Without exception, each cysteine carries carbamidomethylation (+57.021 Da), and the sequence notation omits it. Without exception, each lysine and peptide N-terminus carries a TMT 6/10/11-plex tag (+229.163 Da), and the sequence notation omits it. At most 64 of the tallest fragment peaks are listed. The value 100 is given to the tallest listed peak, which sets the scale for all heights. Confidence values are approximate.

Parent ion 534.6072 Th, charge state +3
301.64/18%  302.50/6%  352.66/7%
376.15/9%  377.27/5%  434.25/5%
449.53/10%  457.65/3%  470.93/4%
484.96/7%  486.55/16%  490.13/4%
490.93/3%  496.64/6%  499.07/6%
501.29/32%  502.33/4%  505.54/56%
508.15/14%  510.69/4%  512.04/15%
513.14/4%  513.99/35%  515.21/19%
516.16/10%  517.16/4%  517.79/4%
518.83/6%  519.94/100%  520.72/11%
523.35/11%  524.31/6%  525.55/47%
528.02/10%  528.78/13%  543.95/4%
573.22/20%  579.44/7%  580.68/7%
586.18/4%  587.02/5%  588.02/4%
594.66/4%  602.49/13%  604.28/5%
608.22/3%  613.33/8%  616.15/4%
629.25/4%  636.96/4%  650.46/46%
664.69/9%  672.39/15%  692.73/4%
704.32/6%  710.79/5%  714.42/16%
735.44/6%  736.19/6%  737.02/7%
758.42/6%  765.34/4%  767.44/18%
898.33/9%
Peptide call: MVSGMYMGELVR - secure
Mods: only the fixed ones
Molecular formula: C66[13C]4H117N16[15N]O19S3
Mass error: +1.2 ppm
Matched intensity: 13%
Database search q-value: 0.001
Observed mass: 1600.800 Da
Order taken from the database: M1-S3, G8-L10
Explained peaks:
  352.66 y6++
  434.25 y7++
  449.53 b6++
  528.02 y9++
  573.22 y5
  604.28 b4
  664.69 b10++
  704.32 y6
  714.42 b11++
  898.33 b6

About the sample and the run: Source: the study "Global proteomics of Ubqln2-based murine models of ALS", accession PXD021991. The study's record names Homo sapiens and Mus musculus. Sample details: material: hippocampus; tmt channels: Ubqln2 knockout and wild type littermates mixed; method: TMT10-plex SPS-MS3, Orbitrap Fusion; fraction: 1. enzyme=trypsin. Fragmentation by CID. Fragment masses are of low resolution, good to about 0.5 m/z.